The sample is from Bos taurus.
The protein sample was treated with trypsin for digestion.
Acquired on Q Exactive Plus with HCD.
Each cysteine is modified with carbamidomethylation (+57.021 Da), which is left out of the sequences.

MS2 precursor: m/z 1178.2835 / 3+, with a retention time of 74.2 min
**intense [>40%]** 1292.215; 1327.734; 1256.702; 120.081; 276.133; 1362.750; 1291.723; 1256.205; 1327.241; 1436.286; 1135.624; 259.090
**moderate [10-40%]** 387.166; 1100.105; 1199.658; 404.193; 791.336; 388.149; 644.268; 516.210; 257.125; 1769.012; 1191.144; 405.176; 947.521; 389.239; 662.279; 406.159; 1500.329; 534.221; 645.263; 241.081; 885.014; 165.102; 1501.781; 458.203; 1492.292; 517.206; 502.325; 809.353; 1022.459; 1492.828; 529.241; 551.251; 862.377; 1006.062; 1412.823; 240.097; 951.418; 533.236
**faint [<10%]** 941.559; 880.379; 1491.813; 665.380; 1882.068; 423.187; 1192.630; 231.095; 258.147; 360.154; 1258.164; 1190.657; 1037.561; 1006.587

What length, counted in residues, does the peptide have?
Residue count: 31.

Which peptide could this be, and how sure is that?
EEFQQFAAALQAGMEIGWLRPVIGPQYLLEK
Confidence: 99%

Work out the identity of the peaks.
120.081 imm(F), 231.095 a2, 241.081 b2-H2O, 257.125 int. QQ, 258.147 y2-H2O, 259.090 b2, 276.133 int. FQ, 387.166 int. EFQ-H2O, 388.149 b3-H2O, 389.239 y3, 404.193 int. FQQ, 405.176 int. EFQ, 406.159 b3, 502.325 y4, 516.210 b4-H2O, 533.236 int. EFQQ, 534.221 b4, 644.268 b5-H2O, 645.263 b5-NH3, 662.279 b5, 665.380 y5, 791.336 b6-H2O, 809.353 b6, 862.377 b7-H2O, 880.379 b7, 885.014 y15++, 941.559 y16++, 947.521 y8, 951.418 b8, 1006.062 y17++, 1022.459 b9, 1100.105 y19++, 1135.624 y20++, 1190.657 y21-H2O++, 1191.144 y21-NH3++, 1199.658 y21++, 1256.205 y22++, 1256.702 y11, 1291.723 y23++, 1292.215 y23++ isotope, 1327.241 y24++, 1327.734 y24++ isotope, 1362.750 y25++, 1412.823 y12, 1436.286 y26++, 1491.813 y27-NH3++, 1500.329 y27++, 1769.012 y15, 1882.068 y16